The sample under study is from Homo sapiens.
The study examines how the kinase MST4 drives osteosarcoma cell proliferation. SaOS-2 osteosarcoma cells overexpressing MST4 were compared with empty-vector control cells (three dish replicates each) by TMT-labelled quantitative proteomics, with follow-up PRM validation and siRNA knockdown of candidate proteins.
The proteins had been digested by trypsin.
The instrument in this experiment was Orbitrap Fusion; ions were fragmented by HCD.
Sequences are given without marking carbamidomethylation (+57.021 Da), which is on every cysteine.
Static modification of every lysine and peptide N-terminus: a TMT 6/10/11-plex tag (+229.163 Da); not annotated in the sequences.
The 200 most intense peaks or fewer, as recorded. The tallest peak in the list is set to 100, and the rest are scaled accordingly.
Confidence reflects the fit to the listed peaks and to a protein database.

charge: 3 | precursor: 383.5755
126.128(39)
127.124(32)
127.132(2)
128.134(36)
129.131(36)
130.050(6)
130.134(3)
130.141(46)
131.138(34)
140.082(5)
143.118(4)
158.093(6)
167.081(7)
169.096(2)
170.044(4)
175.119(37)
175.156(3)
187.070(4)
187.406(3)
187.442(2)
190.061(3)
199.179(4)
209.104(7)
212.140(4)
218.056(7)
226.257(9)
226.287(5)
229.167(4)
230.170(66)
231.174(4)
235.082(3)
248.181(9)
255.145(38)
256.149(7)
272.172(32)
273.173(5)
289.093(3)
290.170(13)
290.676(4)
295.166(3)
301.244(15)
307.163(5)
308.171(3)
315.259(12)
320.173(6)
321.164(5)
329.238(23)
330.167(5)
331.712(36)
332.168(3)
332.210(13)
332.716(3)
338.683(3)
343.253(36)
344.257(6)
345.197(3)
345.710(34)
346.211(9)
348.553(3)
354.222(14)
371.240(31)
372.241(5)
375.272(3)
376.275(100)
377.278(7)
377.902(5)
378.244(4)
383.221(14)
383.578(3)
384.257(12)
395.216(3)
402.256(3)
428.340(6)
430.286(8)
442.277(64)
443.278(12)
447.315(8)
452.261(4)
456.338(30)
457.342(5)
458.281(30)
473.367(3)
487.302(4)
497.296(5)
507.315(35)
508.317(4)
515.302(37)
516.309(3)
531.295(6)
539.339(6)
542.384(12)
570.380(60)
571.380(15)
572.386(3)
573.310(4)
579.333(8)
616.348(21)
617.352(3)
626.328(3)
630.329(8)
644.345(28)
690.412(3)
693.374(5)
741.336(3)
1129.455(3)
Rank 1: LLNHAVPR - secure
Elemental formula: C49[13C]4H90N15[15N]O12 | Monoisotopic mass: 1147.7029 Da | Precursor error: +1.6 ppm | Matched intensity: 58% | Backbone bonds with an ion: 7 of 7 | Protein: Nucleic acid dioxygenase ALKBH1 (ALKBH1, Q13686) | Protein positions: 284-291 | Neutral mass: 1147.705 Da
Peaks accounted for:
126.13,reporter
127.12,reporter
127.13,reporter
128.13,reporter
129.13,reporter
130.13,reporter
130.14,reporter
131.14,reporter
158.09,y1-NH3
175.12,y1
209.10,int. HA
230.17,cleaved tag
231.17,cleaved tag isotope
255.15,y2-NH3
256.15,y2-NH3 isotope
272.17,y2
273.17,y2 isotope
290.17,y5 2+
308.17,int. HAV
315.26,a1
338.68,y6-NH3 2+
343.25,b1
344.26,b1 isotope
345.71,b4-NH3 2+
346.21,b4-NH3 2+ isotope
354.22,b4 2+
371.24,y3
372.24,y3 isotope
377.90,p-NH3 3+
395.22,y7-NH3 2+
428.34,a2
442.28,y4
443.28,y4 isotope
456.34,b2
457.34,b2 isotope
542.38,a3
570.38,b3
571.38,b3 isotope
572.39,b3 2nd isotope
579.33,y5
690.41,b4-NH3
693.37,y6